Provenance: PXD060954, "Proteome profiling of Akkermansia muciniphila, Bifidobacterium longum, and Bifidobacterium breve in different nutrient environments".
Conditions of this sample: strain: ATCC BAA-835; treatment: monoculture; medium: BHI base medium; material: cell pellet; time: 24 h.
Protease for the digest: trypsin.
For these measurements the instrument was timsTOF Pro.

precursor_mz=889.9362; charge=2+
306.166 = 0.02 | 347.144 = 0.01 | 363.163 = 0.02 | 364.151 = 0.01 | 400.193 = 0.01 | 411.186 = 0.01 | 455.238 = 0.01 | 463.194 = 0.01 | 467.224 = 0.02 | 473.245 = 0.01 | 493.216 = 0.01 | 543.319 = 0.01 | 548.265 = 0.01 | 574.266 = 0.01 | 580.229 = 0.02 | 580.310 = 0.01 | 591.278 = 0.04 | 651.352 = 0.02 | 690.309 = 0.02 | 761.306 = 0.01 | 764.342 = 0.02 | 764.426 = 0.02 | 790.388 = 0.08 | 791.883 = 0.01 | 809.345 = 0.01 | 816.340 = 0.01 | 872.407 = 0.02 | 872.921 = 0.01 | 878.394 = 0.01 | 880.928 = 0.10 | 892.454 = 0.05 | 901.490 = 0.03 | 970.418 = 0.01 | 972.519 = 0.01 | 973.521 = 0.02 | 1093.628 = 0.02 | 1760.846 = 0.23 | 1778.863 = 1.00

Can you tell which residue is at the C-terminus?
Arginine, i.e. R.

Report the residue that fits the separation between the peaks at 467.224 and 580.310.
The gap comes to 113.086. The residue that fits is leucine or isoleucine (L/I), residue mass 113.084.

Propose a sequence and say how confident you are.
QAYEVSEAHLALYER - very high

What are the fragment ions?
ion	m/z
y3	467.22
y4	580.31
y5	651.35
y6	764.43
y7	901.49
y8	972.52
y13(2+)	790.39
b3	363.16
b5	591.28
b8	878.39
prec-H2O(2+)	880.93
prec	1778.86
y8 13C	973.52